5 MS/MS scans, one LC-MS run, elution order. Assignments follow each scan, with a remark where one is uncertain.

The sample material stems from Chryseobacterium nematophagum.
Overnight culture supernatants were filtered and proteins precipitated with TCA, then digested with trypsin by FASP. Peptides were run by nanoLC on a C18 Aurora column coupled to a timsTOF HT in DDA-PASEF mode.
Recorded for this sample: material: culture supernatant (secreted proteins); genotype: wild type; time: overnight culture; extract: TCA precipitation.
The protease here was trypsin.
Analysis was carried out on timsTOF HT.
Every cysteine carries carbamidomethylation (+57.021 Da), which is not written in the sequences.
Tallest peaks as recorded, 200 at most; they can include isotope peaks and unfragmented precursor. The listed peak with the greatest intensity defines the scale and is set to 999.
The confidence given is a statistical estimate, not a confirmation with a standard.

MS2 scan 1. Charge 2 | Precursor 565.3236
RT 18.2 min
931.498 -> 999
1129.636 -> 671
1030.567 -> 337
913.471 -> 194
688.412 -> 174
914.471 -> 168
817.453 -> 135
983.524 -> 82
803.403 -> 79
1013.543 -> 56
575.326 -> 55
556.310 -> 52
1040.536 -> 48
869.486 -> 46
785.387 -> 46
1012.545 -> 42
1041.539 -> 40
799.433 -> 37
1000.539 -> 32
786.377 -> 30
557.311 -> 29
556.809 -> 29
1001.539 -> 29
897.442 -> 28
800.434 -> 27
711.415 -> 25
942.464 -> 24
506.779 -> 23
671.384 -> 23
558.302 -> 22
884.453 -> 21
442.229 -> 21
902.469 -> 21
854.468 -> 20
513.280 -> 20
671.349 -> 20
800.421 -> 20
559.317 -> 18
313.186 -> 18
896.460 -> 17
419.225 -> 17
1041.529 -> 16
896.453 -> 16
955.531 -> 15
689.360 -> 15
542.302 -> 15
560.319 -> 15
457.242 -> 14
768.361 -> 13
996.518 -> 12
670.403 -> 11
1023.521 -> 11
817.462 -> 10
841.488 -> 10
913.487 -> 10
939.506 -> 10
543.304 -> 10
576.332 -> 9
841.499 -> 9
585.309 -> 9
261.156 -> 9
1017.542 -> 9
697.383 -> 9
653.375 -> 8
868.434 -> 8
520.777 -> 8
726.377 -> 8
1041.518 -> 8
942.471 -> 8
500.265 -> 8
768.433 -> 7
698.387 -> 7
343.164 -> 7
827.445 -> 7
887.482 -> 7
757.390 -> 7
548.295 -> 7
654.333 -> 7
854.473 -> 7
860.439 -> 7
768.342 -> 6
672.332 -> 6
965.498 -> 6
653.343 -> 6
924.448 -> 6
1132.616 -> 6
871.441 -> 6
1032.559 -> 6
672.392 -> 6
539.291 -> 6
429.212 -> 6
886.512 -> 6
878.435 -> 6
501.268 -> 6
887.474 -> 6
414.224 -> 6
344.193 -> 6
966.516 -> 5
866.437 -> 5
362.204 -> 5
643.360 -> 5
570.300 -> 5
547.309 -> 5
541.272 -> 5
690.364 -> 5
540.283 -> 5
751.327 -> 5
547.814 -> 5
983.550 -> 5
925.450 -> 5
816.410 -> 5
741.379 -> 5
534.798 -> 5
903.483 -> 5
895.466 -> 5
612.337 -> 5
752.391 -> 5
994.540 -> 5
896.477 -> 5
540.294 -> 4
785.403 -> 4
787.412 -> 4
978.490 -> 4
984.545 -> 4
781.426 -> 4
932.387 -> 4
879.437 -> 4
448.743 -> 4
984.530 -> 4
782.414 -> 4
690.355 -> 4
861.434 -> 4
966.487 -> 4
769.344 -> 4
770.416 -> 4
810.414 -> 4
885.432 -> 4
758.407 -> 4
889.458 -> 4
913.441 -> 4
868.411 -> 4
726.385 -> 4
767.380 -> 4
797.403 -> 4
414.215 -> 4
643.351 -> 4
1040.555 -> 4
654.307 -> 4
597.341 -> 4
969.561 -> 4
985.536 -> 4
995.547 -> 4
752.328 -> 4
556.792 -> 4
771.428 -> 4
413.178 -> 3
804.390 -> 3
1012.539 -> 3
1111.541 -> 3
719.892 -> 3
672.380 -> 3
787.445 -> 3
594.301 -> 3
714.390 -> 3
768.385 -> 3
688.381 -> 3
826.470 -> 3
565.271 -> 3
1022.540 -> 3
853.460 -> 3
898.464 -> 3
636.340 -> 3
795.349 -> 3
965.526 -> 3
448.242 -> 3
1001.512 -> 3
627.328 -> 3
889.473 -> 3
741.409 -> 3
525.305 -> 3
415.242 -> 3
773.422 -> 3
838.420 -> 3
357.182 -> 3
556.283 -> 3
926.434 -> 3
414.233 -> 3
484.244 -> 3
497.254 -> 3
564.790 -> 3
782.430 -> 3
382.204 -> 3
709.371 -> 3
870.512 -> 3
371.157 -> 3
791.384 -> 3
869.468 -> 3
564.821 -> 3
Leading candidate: VVNQ(+0.98)IRGTNK
How sure: 0.99
Lower-ranked matches: none found
Modified residues: deamidation on Q4
Molecular formula: C47H84N16O16
Source protein: T9SS C-terminal target domain-containing protein (D1632_04965, A0A3M7LFJ5)
Position in protein: 768-777
Protein's organism: Chryseobacterium nematophagum
Identified fragments:
261.156  y2
313.186  b3
343.164  int VNQ(+0.98)
344.193  y3-H2O
362.204  y3
414.233  a4
419.225  y4
442.229  b4
457.242  y8-H2O++
506.779  y9-H2O++
513.280  int NQ(+0.98)IR
556.310  p-H2O++
556.809  p-H2O++ iso1
557.311  p-H2O++ iso2
558.302  y5-NH3
575.326  y5
576.332  y5 iso1
670.403  y6-H2O
671.384  y6-NH3
672.392  y6-NH3 iso1
688.412  y6
711.415  b6
768.433  b7
799.433  y7-H2O
800.421  y7-NH3
800.434  y7-H2O iso1
817.453  y7
841.488  a8
869.486  b8
913.487  y8-H2O
931.498  y8
955.531  a9
965.526  b9-H2O
983.524  b9
984.530  b9 iso1
985.536  b9 iso2
1012.545  y9-H2O
1013.543  y9-NH3
1030.567  y9
1129.636  p

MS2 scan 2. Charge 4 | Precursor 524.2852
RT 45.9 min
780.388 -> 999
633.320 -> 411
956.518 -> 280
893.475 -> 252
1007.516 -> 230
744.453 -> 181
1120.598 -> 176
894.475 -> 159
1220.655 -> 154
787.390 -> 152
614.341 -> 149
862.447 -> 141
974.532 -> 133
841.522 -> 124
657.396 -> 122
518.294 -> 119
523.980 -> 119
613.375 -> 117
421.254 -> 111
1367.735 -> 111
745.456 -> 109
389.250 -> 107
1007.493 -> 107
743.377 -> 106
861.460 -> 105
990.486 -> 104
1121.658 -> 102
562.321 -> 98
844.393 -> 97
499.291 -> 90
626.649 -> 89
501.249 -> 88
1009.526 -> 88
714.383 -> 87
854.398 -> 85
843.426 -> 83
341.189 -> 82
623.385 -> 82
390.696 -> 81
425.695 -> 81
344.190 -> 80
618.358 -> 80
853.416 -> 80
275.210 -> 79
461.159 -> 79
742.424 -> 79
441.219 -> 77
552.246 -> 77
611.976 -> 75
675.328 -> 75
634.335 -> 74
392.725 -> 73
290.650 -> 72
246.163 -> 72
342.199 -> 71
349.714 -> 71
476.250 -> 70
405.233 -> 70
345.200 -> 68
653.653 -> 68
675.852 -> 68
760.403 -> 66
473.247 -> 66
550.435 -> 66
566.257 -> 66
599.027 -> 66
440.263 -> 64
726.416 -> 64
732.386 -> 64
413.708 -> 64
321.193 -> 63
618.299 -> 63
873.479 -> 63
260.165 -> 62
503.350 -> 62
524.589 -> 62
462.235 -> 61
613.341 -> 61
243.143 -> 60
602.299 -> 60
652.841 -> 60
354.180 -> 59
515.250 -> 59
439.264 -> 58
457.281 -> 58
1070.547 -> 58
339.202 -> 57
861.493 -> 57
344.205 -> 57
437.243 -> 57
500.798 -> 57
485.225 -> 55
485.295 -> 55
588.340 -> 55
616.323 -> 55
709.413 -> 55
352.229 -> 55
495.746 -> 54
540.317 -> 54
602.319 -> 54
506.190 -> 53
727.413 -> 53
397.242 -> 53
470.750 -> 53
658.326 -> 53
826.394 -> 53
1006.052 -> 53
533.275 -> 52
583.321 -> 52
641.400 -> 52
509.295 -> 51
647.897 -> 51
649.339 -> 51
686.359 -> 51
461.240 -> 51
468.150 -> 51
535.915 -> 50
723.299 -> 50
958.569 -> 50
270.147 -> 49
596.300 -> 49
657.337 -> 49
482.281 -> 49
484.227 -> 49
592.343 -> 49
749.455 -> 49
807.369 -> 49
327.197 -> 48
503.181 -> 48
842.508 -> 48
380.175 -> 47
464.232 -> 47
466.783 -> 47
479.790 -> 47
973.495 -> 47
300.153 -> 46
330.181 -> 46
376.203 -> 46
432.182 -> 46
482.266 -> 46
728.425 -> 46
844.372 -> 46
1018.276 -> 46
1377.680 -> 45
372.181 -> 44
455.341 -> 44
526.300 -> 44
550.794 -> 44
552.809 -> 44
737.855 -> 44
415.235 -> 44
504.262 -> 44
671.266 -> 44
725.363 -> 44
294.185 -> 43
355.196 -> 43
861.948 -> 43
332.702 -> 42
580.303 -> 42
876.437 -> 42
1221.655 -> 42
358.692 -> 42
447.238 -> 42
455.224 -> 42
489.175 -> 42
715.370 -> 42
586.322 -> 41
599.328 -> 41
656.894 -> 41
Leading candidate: INKQELFTINIFDQ(+0.98)NKK
How sure: 0.90
Lower-ranked matches: INKQELFTINIFDQN(+0.98)KK - 0.05
Modified residues: deamidation on Q14
Molecular formula: C95H152N24O29
Source protein: T9SS C-terminal target domain-containing protein (D1632_09960, A0A3M7LEH2)
Position in protein: 511-527
Protein's organism: Chryseobacterium nematophagum
Identified fragments (best match):
275.210  y2
339.202  b3-NH3
355.196  b6-NH3++
389.250  y3
390.696  y6++
437.243  b7++
447.238  y7++
476.250  int FTIN
495.746  y8-NH3++
499.291  int KQEL
504.262  y8++
506.190  int FDQ(+0.98)N
518.294  y4
580.303  y14+++
596.300  b5-NH3
602.319  y10-H2O++
633.320  y5
675.852  y11-H2O++
726.416  b6
780.388  y6
873.479  b7
876.437  y7-NH3
893.475  y7
894.475  y7 iso1
956.518  b8-H2O
974.532  b8
990.486  y8-NH3
1007.516  y8
1120.598  y9

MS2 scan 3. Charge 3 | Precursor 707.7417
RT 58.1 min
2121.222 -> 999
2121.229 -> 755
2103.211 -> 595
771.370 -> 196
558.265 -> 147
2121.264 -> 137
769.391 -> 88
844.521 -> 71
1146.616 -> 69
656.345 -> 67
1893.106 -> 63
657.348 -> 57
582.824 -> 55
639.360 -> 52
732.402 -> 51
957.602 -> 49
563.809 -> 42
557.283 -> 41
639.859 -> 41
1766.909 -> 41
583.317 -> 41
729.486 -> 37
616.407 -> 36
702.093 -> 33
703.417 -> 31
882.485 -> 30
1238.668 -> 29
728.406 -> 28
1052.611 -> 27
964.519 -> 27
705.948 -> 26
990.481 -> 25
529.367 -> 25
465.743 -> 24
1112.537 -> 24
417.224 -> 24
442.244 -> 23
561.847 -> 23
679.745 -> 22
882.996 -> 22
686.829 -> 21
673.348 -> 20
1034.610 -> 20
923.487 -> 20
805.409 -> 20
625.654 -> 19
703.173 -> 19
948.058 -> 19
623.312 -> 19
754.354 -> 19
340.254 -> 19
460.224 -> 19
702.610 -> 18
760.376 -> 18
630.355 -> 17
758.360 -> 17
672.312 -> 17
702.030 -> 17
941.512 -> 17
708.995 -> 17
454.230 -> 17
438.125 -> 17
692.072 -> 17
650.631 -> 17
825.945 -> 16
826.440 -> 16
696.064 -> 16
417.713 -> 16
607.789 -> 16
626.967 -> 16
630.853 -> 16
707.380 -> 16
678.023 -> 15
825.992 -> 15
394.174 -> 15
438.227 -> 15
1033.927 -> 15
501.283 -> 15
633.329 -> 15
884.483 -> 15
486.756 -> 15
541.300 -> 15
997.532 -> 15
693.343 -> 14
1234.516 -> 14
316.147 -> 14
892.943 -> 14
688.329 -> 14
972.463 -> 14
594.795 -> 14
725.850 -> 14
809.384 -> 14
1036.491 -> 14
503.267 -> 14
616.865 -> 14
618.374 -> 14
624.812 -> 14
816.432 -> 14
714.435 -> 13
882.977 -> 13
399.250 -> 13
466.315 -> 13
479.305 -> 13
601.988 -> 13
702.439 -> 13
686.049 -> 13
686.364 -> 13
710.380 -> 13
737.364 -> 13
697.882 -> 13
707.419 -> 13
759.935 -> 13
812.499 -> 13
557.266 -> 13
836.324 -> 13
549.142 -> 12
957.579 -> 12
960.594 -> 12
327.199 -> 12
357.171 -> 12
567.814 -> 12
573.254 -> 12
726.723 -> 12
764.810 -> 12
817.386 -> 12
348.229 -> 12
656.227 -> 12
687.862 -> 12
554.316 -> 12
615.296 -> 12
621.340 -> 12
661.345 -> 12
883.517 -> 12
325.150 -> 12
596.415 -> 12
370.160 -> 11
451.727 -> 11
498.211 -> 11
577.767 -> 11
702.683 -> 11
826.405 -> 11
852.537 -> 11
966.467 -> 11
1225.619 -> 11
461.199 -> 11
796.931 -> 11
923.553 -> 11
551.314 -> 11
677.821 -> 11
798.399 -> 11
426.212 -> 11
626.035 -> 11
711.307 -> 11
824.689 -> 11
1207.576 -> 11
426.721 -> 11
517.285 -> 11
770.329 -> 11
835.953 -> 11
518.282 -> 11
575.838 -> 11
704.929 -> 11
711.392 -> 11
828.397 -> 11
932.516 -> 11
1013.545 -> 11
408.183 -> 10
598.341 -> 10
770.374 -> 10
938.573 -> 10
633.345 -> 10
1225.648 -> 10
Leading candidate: EVKDIQ(+0.98)HISILDLSGIVIK
How sure: 0.80
Lower-ranked matches: none found
Identified fragments:
417.713  b7-NH3++
426.212  b7++
454.230  b4-H2O
479.305  y9++
529.367  y5
582.824  b10++
616.407  y6
630.355  b11-H2O++
630.853  b11-H2O++ iso1
639.360  b11++
639.859  b11++ iso1
687.862  b12-H2O++
729.486  y7
796.931  b14++
816.432  b15-H2O++
844.521  y8
957.602  y9
964.519  b8
1146.616  b10-H2O
1893.106  y17
2121.229  p

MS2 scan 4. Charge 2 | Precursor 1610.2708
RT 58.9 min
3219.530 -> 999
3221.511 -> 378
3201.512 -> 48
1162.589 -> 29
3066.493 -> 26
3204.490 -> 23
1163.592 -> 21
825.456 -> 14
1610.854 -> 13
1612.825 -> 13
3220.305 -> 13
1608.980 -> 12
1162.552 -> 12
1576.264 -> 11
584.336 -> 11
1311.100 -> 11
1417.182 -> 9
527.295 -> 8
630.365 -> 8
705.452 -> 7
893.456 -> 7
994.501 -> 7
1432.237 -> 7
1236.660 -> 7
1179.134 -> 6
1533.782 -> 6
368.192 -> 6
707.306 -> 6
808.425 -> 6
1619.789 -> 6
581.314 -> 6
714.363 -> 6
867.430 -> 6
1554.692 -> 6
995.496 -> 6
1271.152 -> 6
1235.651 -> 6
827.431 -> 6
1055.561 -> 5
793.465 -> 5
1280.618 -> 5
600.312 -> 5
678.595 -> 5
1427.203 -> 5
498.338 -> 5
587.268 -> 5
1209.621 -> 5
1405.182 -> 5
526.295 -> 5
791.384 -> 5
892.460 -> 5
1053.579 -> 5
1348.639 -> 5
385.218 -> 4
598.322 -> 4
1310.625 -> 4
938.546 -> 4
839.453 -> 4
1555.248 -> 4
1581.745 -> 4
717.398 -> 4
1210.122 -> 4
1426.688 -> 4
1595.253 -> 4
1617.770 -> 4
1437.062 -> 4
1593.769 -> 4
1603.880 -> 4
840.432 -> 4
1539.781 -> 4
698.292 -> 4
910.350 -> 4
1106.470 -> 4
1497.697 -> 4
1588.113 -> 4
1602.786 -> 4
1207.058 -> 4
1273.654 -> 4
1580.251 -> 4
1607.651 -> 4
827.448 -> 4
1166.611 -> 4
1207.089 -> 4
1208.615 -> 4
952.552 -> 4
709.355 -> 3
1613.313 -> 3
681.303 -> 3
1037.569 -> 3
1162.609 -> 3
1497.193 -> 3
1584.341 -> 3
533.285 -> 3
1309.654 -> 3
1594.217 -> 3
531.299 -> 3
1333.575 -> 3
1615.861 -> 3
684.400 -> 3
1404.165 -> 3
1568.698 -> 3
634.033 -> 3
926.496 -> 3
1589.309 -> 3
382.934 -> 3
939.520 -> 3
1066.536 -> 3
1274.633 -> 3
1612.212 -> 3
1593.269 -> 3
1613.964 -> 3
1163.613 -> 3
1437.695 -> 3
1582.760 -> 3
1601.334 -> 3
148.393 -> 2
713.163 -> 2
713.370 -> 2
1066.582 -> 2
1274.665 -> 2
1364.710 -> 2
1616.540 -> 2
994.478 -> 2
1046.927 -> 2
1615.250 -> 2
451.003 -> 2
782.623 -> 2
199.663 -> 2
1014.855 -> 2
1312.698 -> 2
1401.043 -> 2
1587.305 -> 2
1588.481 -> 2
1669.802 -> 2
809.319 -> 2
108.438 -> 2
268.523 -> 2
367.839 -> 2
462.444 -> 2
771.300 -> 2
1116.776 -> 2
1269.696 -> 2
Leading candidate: VQ(+0.98)NALGQIIN(+0.98)GYYDSGTNFPANYSIDVQR
How sure: 0.15
Lower-ranked matches: VQN(+0.98)ALGQIIN(+0.98)GYYDSGTNFPANYSIDVQR - 0.10; VQNALGQ(+0.98)IIN(+0.98)GYYDSGTNFPANYSIDVQR - 0.10
Identified fragments (best match):
385.218  y3-NH3
630.365  y5
717.398  y6
791.384  y14++
808.425  b8-NH3
825.456  b8
938.546  b9
994.501  y8
995.496  y8 iso1
1162.589  y10
1163.592  y10 iso1
1273.654  b12
1274.665  b12 iso1
1309.654  y11
1581.745  y14
1582.760  y14 iso1
3219.530  p

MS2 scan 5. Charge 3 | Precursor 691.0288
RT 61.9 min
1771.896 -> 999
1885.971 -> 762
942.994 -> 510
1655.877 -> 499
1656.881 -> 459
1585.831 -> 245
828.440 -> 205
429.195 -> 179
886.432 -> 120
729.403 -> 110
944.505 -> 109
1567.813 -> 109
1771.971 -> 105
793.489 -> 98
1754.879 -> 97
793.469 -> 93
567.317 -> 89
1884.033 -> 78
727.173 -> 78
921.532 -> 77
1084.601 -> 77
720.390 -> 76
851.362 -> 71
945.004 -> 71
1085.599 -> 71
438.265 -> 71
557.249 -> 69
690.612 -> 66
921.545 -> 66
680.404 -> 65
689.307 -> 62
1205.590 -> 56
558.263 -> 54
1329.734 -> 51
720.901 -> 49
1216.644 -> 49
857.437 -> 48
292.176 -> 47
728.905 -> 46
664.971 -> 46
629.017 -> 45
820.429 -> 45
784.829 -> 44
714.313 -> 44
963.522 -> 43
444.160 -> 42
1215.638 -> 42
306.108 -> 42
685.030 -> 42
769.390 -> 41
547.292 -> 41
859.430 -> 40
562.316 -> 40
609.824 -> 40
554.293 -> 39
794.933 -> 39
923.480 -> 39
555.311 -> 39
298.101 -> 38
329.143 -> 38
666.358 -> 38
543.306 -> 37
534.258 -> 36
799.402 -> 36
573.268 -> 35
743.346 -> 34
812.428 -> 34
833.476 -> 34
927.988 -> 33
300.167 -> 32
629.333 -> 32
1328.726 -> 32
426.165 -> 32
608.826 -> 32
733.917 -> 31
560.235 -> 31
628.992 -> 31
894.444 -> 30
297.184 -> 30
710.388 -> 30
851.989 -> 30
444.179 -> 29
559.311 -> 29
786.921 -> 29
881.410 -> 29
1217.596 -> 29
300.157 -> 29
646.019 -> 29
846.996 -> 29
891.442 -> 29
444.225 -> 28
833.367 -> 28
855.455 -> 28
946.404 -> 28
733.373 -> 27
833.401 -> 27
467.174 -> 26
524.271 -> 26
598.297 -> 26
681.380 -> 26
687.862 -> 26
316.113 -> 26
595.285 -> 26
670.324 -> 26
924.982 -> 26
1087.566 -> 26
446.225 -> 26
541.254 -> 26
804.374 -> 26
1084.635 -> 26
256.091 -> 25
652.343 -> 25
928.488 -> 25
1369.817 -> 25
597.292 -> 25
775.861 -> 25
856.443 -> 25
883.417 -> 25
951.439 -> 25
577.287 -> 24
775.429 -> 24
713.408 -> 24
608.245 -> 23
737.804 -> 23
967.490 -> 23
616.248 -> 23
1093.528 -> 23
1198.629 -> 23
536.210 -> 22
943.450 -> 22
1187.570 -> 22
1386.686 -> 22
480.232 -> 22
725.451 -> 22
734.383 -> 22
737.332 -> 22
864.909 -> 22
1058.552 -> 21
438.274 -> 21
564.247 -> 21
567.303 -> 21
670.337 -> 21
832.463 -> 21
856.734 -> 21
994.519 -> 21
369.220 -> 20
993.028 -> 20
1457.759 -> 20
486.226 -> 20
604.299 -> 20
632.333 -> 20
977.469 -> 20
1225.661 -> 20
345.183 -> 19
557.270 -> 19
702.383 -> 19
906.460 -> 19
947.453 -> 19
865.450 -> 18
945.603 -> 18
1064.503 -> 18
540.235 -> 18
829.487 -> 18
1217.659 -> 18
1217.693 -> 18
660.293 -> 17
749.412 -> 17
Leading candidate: SVIDAQ(+0.98)QLMYQLLEYKK
How sure: 0.50
Lower-ranked matches: SVIDAQQ(+0.98)LMYQLLEYKK - 0.25
Identified fragments (best match):
300.157  int IDA
316.113  int DAQ(+0.98)
329.143  int AQ(+0.98)Q
438.265  y3
567.317  y4
597.292  b6-H2O
680.404  y5
685.030  p-H2O+++
720.390  y11-NH3++
728.905  y11++
743.346  b7
793.489  y6
820.429  y13-NH3++
856.443  b8
921.545  y7
942.994  y15++
1084.601  y8
1085.599  y8 iso1
1198.629  y9-NH3
1215.638  y9
1216.644  y9 iso1
1328.726  y10
1329.734  y10 iso1
1567.813  y12-H2O
1585.831  y12
1754.879  y14-NH3
1771.896  y14